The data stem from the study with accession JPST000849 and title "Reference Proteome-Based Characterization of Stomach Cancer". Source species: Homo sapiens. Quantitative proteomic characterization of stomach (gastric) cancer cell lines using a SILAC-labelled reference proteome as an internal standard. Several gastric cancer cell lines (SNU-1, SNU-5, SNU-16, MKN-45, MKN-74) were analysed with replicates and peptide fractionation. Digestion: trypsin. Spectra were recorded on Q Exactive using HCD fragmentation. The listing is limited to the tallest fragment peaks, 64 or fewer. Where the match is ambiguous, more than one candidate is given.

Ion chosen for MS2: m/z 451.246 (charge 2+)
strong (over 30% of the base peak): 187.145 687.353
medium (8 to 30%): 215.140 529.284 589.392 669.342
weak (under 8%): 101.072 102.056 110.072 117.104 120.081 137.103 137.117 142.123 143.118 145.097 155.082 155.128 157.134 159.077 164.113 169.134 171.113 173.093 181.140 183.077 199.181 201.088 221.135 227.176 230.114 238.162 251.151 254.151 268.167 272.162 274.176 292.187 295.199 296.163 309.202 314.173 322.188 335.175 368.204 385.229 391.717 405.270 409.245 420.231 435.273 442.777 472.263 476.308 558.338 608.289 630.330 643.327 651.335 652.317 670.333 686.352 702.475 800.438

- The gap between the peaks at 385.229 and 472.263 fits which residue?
  That is a gap of 87.034, so it matches serine (S) (residue mass 87.032).

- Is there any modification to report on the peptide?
  Yes (a heavy SILAC label on R9).

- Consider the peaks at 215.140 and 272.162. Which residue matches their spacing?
  The interval measures 57.022 and matches glycine (G), residue mass 57.021.

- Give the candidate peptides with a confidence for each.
  TLGTGSFGR[Label:13C(6)]
Confidence in the match: 0.99
Other contenders: nothing close

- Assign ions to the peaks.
  120.08: immonium F | 143.12: int LG-CO | 159.08: int GT | 164.11: y1-NH3 | 171.11: int LG | 181.14: y1 | 187.15: a2 | 215.14: b2 | 221.14: y2-NH3 | 238.16: y2 | 254.15: b3-H2O | 272.16: b3 | 335.18: y7-H2O++ | 368.20: y3-NH3 | 385.23: y3 | 391.72: y8-H2O++ | 472.26: y4 | 529.28: y5 | 630.33: y6 | 669.34: y7-H2O | 670.33: y7-NH3 | 687.35: y7 | 800.44: y8

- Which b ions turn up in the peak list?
  b2 and b3.

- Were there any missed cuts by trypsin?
  No missed cleavages.

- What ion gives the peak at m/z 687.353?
  m/z 687.353: y7, the last 7 residues (GTGSFGR), charge 1+.